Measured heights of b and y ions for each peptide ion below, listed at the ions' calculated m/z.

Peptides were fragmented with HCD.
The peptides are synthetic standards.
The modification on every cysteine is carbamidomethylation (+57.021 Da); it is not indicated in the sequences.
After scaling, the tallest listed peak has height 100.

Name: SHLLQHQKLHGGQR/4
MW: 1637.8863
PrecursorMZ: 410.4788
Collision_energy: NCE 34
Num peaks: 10
175.119 33 y1
225.098 93 b2
277.643 37 y5++
338.182 41 b3
354.197 19 y9+++
417.220 100 y4
462.262 24 y8++
530.792 28 y9++
554.279 46 y5
667.363 22 y6

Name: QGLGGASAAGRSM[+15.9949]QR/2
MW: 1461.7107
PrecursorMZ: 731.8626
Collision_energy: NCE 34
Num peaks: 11
186.087 67 b2
299.171 100 b3
303.178 60 y2
356.193 16 b4
484.251 17 b6
537.245 20 y4
554.270 21 y11++
667.833 16 y14++
693.346 14 y5
926.480 23 b11
1164.554 14 y12

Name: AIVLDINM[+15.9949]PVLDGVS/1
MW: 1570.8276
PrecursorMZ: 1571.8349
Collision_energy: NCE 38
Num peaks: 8
185.128 100 b2
284.197 94 b3
397.281 13 b4
512.308 50 b5
625.392 8 b6
686.372 8 y7
739.435 5 b7
886.470 4 b8

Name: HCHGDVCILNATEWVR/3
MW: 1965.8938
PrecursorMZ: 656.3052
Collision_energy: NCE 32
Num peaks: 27
175.119 13 y1
218.082 1 b3++
246.592 1 b4++
274.187 5 y2
298.097 6 b2
304.106 19 b5++
353.640 20 b6++
433.655 100 b7++
435.156 3 b3
460.267 15 y3
490.197 30 b8++
492.177 1 b4
546.739 9 b9++
589.309 14 y4
603.761 5 b10++
607.204 13 b5
639.279 5 b11++
690.357 34 y5
706.273 29 b6
761.394 33 y6
866.303 31 b7
875.437 77 y7
979.387 16 b8
988.521 38 y8
1092.471 4 b9
1101.605 12 y9
1261.636 2 y10

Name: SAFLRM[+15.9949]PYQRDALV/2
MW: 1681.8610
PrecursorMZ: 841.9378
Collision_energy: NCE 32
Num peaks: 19
118.086 3 y1
159.076 13 b2
231.170 23 y2
306.145 68 b3
419.229 12 b4
554.776 5 y9++
573.336 13 y5
575.330 55 b5
633.824 15 b10++
689.369 5 y11++
691.338 63 b11++
701.394 11 y6
722.365 24 b6
726.856 6 b12++
783.398 18 b13++
864.457 28 y7
961.510 100 y8
982.482 8 b8
1108.546 16 y9

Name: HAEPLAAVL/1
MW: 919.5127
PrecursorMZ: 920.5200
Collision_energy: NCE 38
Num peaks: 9
209.103 100 b2
231.170 4 y2
338.146 55 b3
435.199 5 b4
548.283 11 b5
583.381 3 y6
619.320 12 b6
690.357 14 b7
789.425 3 b8

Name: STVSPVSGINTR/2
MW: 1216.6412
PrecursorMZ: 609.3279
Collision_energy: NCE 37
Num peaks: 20
175.119 8 y1
189.087 28 b2
276.167 4 y2
288.155 10 b3
324.177 1 y6++
373.711 1 y7++
375.187 8 b4
390.210 6 y3
422.238 17 y8++
465.754 3 y9++
472.240 1 b5
503.294 4 y4
560.315 19 y5
571.309 1 b6
647.347 72 y6
658.341 1 b7
746.416 24 y7
843.468 100 y8
930.500 51 y9
1029.569 10 y10